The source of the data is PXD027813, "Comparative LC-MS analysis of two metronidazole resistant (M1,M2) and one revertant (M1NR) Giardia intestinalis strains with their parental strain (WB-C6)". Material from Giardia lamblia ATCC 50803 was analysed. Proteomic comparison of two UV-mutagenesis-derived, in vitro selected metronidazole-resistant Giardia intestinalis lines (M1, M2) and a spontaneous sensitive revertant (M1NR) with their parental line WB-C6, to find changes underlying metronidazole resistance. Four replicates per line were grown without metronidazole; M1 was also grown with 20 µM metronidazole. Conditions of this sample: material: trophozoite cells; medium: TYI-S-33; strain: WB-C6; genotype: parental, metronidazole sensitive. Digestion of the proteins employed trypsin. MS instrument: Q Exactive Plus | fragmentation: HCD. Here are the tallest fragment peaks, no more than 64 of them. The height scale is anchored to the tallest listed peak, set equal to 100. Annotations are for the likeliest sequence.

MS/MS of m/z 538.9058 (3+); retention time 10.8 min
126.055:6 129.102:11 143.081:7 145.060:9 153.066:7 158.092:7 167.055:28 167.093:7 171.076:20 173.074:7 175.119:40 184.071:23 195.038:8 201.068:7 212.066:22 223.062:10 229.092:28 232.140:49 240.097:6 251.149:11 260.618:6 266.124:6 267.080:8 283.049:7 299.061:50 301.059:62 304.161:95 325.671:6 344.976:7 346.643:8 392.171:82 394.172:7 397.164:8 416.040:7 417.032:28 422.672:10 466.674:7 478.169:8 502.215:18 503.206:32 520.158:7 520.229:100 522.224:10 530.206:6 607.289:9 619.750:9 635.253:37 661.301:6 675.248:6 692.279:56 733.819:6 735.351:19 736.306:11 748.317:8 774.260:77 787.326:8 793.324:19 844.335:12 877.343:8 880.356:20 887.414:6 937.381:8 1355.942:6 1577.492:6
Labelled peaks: 175.119 [y1] | 232.140 [y2] | 392.171 [y3] | 520.229 [y4] | 260.618 [y4^2] | 692.279 [y5] | 346.643 [y5^2] | 793.324 [y6] | 397.164 [y6^2] | 880.356 [y7] | 937.381 [y8] | 229.092 [b2] | 607.289 [b5] | 735.351 [b7] | 158.092 [y1-NH3] | 502.215 [y4-H2O] | 503.206 [y4-NH3] | 675.248 [y5-NH3] | 212.066 [b2-NH3] | 661.301 [b6-NH3] | 145.060 [int GS] | 251.149 [int LH] | 266.124 [int HQ]
Call: NNLHQAGSTD[Carbamidomethyl]QC[Carbamidomethyl]GR (likely)